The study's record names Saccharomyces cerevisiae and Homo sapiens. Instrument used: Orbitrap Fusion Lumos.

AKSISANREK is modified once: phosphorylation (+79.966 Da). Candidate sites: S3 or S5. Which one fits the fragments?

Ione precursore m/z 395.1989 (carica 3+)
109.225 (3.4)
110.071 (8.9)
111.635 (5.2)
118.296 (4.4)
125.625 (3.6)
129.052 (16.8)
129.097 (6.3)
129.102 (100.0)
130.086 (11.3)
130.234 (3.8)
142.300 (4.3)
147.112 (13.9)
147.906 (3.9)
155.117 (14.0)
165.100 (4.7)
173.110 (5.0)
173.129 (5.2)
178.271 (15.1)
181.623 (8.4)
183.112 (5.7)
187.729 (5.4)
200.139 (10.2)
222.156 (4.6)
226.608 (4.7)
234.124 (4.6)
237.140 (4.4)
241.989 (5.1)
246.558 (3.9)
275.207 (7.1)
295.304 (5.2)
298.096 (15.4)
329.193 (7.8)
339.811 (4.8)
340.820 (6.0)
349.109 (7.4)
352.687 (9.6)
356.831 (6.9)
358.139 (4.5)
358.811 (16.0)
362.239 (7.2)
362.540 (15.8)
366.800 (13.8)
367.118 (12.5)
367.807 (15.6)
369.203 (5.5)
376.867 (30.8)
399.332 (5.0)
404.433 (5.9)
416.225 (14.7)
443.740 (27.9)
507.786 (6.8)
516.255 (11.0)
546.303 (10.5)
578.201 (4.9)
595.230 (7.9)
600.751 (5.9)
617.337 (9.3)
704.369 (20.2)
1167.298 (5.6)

The ions y6^2+ at 352.687 and y6 at 704.369 fit S3 and not S5. The answer is S3, corresponding to AKS[Phospho]ISANREK.

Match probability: 98%
Assigned peaks: {"y1-H2O": 129.102, "y1-NH3": 130.086, "y1": 147.112, "b2-NH3": 183.112, "b2": 200.139, "y6^2+": 352.687, "parent-H3PO4^3+": 362.540, "y8-H3PO4^2+": 443.740, "y9-H3PO4^2+": 507.786, "y4": 546.303, "y5": 617.337, "y6": 704.369}